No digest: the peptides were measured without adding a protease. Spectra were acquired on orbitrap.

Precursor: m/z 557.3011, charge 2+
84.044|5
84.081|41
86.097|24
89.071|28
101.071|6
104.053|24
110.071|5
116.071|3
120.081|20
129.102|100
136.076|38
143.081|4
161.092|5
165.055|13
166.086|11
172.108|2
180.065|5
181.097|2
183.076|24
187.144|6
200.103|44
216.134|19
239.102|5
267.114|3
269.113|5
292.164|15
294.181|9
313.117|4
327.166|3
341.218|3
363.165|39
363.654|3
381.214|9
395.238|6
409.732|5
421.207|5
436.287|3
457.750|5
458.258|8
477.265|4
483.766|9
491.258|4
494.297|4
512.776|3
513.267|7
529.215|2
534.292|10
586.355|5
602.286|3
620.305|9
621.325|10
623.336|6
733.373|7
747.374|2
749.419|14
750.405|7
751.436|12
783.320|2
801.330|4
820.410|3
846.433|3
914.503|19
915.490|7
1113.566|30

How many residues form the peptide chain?
Number of residues: 9.

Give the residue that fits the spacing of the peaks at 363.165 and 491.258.
Gap of 128.093 observed, consistent with residue mass 128.095 for lysine (K).

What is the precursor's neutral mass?
1112.588 Da, calculated as (m/z − 1.00728) × 2.

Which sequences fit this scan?
AQYKEISKF
Confidence: high
Other candidates: none

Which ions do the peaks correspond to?
imm E-H2O 84.04
imm K-NH3 84.08
imm L/I 86.10
imm Q 101.07
imm F 120.08
imm Y 136.08
y1 166.09
a2 172.11
b2-NH3 183.08
b2 200.10
SK internal 216.13
YK internal 292.16
y2 294.18
b3 363.17
y3 381.21
YKE internal 421.21
y7++ 457.75
KEIS internal 458.26
y4-NH3 477.27
b4 491.26
y4 494.30
y8-H2O++ 512.78
y8-NH3++ 513.27
YKEI internal 534.29
b5-H2O 602.29
b5 620.31
y5 623.34
y6 751.44
b7 820.41
y7 914.50

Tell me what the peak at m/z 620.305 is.
m/z 620.305 is due to b5, that is, the first 5 residues (AQYKE), charge 1+.

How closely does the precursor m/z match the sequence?
The calculated m/z equals 557.3006; accordingly, the error equals +0.9 ppm.

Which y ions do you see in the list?
y1, y2, y3, y4, y5, y6 and y7.

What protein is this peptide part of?
Probable helicase with zinc finger domain (HELZ, P42694), residues 470 to 478.